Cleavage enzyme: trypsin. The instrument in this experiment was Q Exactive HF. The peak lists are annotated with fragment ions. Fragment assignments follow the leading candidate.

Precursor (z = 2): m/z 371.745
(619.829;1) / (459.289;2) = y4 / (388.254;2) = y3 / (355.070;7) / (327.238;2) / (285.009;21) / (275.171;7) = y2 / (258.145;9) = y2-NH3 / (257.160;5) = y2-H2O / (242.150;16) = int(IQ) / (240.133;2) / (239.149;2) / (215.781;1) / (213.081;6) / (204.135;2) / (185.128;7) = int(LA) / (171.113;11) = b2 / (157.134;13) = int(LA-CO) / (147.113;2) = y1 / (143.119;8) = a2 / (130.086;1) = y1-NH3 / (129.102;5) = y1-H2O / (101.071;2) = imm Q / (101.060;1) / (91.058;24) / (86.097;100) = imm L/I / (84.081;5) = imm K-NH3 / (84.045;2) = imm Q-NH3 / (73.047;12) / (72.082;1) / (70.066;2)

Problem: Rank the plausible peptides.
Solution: {"LGLAIQK": 0.99}

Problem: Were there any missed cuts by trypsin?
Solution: None present.

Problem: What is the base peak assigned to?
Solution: m/z 86.097 = imm L/I; the immonium ion of leucine or isoleucine.